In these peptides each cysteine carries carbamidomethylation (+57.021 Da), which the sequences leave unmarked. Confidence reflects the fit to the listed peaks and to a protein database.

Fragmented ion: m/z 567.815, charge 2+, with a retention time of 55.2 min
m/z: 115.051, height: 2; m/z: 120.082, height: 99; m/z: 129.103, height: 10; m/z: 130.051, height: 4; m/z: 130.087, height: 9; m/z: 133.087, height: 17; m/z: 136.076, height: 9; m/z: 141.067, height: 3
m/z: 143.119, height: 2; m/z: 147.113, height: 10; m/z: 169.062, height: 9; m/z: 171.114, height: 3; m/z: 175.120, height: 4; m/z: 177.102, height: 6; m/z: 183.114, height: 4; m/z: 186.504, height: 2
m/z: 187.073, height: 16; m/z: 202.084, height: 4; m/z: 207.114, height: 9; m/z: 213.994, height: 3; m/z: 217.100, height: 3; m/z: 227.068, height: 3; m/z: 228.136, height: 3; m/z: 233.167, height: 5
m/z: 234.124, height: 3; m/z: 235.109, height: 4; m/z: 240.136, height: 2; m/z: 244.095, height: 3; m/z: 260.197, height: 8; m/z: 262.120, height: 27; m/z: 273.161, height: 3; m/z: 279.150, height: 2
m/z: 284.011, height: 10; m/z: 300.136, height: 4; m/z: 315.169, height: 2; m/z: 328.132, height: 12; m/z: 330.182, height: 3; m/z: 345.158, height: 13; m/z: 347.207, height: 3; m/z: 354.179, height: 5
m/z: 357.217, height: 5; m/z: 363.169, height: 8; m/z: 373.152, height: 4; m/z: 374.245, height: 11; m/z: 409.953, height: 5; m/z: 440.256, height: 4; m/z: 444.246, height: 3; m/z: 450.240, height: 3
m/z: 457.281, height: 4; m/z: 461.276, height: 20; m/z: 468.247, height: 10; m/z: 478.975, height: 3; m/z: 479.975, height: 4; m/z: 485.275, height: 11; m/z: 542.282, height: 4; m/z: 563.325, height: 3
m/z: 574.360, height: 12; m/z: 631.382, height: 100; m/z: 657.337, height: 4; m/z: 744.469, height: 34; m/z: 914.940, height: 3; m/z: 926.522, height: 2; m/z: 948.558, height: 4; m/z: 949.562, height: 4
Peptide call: Q[+0.9840]GGFLGLSNIK, secure, 99%
Chemical formula: C51H83N13O16
Calculated monoisotopic mass: 1133.6081 Da
Matched intensity: 67%
Protein: Mucin-1 (MUC1, P15941)
Protein's organism: Homo sapiens
Order not shown by the fragments: Q1-G2
Assignments:
m/z: 115.051, height: 2, ion: internal GG; m/z: 120.082, height: 99, ion: imm F; m/z: 129.103, height: 10, ion: y1-H2O+; m/z: 130.051, height: 4, ion: unassigned; m/z: 130.087, height: 9, ion: y1-NH3+; m/z: 133.087, height: 17, ion: unassigned; m/z: 136.076, height: 9, ion: unassigned; m/z: 141.067, height: 3, ion: unassigned
m/z: 143.119, height: 2, ion: internal LG-CO; m/z: 147.113, height: 10, ion: y1+; m/z: 169.062, height: 9, ion: b2-H2O+; m/z: 171.114, height: 3, ion: internal LG; m/z: 175.120, height: 4, ion: unassigned; m/z: 177.102, height: 6, ion: unassigned; m/z: 183.114, height: 4, ion: unassigned; m/z: 186.504, height: 2, ion: unassigned
m/z: 187.073, height: 16, ion: b2+; m/z: 202.084, height: 4, ion: internal SN; m/z: 207.114, height: 9, ion: unassigned; m/z: 213.994, height: 3, ion: unassigned; m/z: 217.100, height: 3, ion: unassigned; m/z: 227.068, height: 3, ion: b3-NH3+; m/z: 228.136, height: 3, ion: internal NI; m/z: 233.167, height: 5, ion: unassigned
m/z: 234.124, height: 3, ion: unassigned; m/z: 235.109, height: 4, ion: unassigned; m/z: 240.136, height: 2, ion: unassigned; m/z: 244.095, height: 3, ion: b3+; m/z: 260.197, height: 8, ion: y2+; m/z: 262.120, height: 27, ion: internal GGF; m/z: 273.161, height: 3, ion: unassigned; m/z: 279.150, height: 2, ion: unassigned
m/z: 284.011, height: 10, ion: unassigned; m/z: 300.136, height: 4, ion: unassigned; m/z: 315.169, height: 2, ion: internal LSN; m/z: 328.132, height: 12, ion: unassigned; m/z: 330.182, height: 3, ion: unassigned; m/z: 345.158, height: 13, ion: unassigned; m/z: 347.207, height: 3, ion: unassigned; m/z: 354.179, height: 5, ion: unassigned
m/z: 357.217, height: 5, ion: y3-NH3+; m/z: 363.169, height: 8, ion: unassigned; m/z: 373.152, height: 4, ion: b4-H2O+; m/z: 374.245, height: 11, ion: y3+; m/z: 409.953, height: 5, ion: unassigned; m/z: 440.256, height: 4, ion: unassigned; m/z: 444.246, height: 3, ion: y4-NH3+; m/z: 450.240, height: 3, ion: unassigned
m/z: 457.281, height: 4, ion: unassigned; m/z: 461.276, height: 20, ion: y4+; m/z: 468.247, height: 10, ion: unassigned; m/z: 478.975, height: 3, ion: unassigned; m/z: 479.975, height: 4, ion: unassigned; m/z: 485.275, height: 11, ion: unassigned; m/z: 542.282, height: 4, ion: unassigned; m/z: 563.325, height: 3, ion: unassigned
m/z: 574.360, height: 12, ion: y5+; m/z: 631.382, height: 100, ion: y6+; m/z: 657.337, height: 4, ion: unassigned; m/z: 744.469, height: 34, ion: y7+; m/z: 914.940, height: 3, ion: unassigned; m/z: 926.522, height: 2, ion: unassigned; m/z: 948.558, height: 4, ion: y9+; m/z: 949.562, height: 4, ion: y9+ iso1

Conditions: The specimen is from Homo sapiens. The protease used was trypsin. Spectra were acquired by HCD fragmentation.